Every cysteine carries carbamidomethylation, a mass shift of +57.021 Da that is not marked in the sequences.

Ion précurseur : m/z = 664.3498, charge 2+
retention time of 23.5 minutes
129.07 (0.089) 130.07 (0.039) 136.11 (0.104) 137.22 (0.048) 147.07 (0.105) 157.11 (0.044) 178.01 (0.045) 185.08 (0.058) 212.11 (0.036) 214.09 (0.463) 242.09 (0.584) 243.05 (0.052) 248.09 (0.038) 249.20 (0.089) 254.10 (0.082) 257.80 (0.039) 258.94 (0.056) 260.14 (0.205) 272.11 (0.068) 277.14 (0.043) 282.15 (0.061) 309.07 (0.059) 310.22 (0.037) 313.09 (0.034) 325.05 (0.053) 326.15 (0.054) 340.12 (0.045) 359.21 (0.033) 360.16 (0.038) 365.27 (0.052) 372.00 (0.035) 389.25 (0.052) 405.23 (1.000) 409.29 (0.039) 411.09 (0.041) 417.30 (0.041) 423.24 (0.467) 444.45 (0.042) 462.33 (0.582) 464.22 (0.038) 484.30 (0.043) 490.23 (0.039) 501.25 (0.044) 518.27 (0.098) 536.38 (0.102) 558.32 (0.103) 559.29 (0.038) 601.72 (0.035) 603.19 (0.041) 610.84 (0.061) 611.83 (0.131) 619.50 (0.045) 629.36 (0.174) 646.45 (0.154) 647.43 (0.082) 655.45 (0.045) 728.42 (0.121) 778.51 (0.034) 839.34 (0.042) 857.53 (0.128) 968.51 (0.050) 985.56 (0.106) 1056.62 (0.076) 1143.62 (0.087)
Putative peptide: LASAQEVAGSTSAK[Label:13C(6)15N(2)] - near certain
Modified residues: a heavy SILAC label on K14
Chemical formula: C48[13C]6H94N14[15N]2O22
Theoretical neutral mass: 1326.6871 Da
Cleavages seen: 9 of 13
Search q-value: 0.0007
Source protein: UPF0688 protein C1orf174 (C1orf174, Q8IYL3)
Residues whose order the peaks leave open: L1-A2, S10-T11, S12-K14
Annotated peaks:
y3 313.09
y5 501.25
y6 558.32
y7 629.36
y8 728.42
y9 857.53
y10 985.56
y11 1056.62
y12 1143.62
b2 185.08
b3 272.11
y10-NH3 968.51
b3-H2O 254.10
a2 157.11
prec-H2O++ 655.45
y6 M+1 559.29

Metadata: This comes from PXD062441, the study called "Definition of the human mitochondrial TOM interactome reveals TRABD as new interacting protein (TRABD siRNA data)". Origin (species): Homo sapiens. Proteolysis was carried out with trypsin. Fragment spectra were generated by HCD and measured on Orbitrap Ascend. Fragment tolerance: 0.5 m/z.